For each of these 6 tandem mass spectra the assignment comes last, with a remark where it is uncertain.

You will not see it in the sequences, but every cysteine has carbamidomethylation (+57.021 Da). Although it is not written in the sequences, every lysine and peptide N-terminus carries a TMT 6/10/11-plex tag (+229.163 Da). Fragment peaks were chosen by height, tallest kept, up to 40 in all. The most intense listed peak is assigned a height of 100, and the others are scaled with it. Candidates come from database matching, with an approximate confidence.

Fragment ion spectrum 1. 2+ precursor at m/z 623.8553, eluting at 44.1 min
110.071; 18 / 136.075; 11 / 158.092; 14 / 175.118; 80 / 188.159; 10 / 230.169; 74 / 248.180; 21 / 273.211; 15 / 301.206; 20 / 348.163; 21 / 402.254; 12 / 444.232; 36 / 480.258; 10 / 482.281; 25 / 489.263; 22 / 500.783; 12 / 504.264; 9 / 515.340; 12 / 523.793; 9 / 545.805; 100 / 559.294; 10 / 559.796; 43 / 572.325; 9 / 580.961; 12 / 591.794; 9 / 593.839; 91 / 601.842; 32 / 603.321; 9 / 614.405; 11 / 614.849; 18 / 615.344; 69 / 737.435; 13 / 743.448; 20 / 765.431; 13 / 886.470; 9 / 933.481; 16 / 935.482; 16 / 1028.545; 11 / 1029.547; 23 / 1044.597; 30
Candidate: ATLVEHGIR with a sodium ion in place of a proton (+21.982 Da); the site is not settled
Confidence: 90%
Runners-up: nothing close
Marked peaks: 175.118 y1; 230.169 whole tag; 615.344 prec-NH3++; 482.281 y4; 301.206 b1; 614.849 prec-H2O++; 110.071 imm H; 273.211 a1; 158.092 y1-NH3; 765.431 b5; 737.435 a5; 515.340 b3; 402.254 b2; 614.405 b4; 480.258 b7++

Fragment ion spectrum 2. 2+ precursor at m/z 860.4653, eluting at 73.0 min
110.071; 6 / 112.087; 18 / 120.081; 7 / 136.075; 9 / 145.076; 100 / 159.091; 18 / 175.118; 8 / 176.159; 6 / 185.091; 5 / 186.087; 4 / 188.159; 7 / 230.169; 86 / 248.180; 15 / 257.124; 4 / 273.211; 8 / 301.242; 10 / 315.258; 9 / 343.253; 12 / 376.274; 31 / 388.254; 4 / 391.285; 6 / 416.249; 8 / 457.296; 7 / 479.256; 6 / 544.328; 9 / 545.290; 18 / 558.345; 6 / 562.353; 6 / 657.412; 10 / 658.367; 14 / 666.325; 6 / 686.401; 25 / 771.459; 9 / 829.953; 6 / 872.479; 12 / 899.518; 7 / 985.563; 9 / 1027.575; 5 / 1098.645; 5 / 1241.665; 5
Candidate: WELLQQVDTTTR via the M+1 peak
Confidence: 95%
Runners-up: nothing close
Elemental formula: C73[13C]4H124N19[15N]O24 | Share of listed intensity explained: 34%
Marked peaks: 230.169 whole tag; 159.091 imm W; 545.290 b2; 112.087 imm R-NH3; 771.459 b4; 416.249 b1; 175.118 y1; 899.518 b5; 1027.575 b6; 1241.665 b8; 388.254 a1

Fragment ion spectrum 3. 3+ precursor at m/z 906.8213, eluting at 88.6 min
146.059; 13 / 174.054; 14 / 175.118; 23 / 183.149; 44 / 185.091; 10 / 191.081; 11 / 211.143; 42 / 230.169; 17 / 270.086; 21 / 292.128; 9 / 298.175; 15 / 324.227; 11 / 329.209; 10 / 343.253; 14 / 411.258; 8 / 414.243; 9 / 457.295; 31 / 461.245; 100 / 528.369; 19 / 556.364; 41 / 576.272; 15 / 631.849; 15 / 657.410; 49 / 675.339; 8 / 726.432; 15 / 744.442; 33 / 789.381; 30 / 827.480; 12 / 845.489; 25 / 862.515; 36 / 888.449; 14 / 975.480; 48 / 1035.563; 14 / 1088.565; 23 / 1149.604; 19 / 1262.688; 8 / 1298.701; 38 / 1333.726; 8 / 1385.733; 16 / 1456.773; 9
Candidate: LNVTSTW[+3.9949]NLASPLLSVNVDGTQR
Confidence: 90%
Runners-up: nothing close
Elemental formula: C115[13C]4H197N32[15N]O39 | Precursor error: -4.8 ppm | Share of listed intensity explained: 86%
Marked peaks: 461.245 y4; 657.410 b4; 975.480 y9; 183.149 int. PL-CO; 211.143 int. PL; 556.364 b3; 1298.701 y12; 744.442 b5; 457.295 b2; 789.381 y7; 845.489 b6; 175.118 y1; 1088.565 y10; 1149.604 b8; 528.369 a3; 230.169 whole tag; 1385.733 y13; 726.432 b5-H2O; 576.272 y5; 298.175 int. SPL; 1035.563 b7; 343.253 b1; 888.449 y8; 827.480 b6-H2O; 324.227 int. PLL; 185.091 int. SP; 1456.773 y14; 292.128 int. TW[+3.9949]; 675.339 y6; 1262.688 b9; 1333.726 b10; 411.258 int. SPLL

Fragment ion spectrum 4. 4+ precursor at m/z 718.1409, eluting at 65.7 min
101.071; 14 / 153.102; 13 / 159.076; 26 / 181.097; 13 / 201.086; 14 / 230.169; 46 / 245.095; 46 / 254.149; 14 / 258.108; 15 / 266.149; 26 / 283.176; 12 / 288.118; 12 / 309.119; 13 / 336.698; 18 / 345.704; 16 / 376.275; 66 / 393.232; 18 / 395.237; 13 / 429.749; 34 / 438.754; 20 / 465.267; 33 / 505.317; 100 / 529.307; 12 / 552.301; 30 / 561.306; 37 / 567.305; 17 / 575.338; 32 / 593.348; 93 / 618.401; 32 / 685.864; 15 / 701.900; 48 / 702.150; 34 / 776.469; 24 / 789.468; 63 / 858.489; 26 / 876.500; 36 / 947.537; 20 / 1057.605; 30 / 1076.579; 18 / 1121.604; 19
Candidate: TRAVTCKSTAEQEAEELEK via the M+2 peak
Confidence: 70%
Runners-up: nothing close
Marked peaks: 505.317 y2; 376.275 y1; 876.500 y5; 429.749 y5-H2O++; 465.267 y6-H2O++; 618.401 y3; 858.489 y5-H2O; 438.754 y5++; 947.537 y6; 1076.579 y7; 101.071 imm Q

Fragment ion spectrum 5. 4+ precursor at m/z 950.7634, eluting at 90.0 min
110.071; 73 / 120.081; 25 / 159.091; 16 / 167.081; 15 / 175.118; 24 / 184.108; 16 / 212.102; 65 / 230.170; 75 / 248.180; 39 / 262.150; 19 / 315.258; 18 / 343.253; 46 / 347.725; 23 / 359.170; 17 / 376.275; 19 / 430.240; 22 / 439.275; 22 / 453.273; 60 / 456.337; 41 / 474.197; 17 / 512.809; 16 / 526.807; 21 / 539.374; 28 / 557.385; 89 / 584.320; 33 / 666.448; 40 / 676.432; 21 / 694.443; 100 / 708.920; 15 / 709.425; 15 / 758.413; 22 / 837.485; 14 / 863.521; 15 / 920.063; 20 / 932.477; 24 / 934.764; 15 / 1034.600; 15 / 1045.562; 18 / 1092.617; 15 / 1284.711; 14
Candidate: IITHPNFNGNTLDNDIM[+31.9898]LIKLSSPATLNSR
Confidence: 35%
Runners-up: nothing close
Marked peaks: 694.443 b4; 557.385 b3; 230.170 whole tag; 110.071 imm H; 212.102 int. PN; 453.273 b6++; 343.253 b1; 456.337 b2; 666.448 a4; 539.374 b3-H2O; 120.081 imm F; 175.118 y1; 932.477 y9; 347.725 b4++; 758.413 y7; 676.432 b4-H2O; 526.807 b7++; 262.150 y2; 315.258 a1; 1045.562 y10; 359.170 y3-NH3; 184.108 int. PN-CO; 1034.600 b7-H2O

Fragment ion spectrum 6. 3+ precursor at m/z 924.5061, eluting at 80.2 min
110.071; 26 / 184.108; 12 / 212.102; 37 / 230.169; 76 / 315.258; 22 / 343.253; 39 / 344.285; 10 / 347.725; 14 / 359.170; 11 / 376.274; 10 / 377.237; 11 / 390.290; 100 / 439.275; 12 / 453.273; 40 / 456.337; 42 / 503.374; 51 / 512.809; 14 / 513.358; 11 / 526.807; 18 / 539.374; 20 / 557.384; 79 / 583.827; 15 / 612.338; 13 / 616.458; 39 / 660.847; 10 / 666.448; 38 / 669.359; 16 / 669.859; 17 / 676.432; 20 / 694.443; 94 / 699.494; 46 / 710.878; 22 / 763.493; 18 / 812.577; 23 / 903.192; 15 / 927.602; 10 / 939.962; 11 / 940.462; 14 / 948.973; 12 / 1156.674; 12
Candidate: unassigned

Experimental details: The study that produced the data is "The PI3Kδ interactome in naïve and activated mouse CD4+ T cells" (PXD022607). The sample was obtained from Mus musculus. enzyme=trypsin. Instrument used: Q Exactive Plus. Fragmentation used: HCD.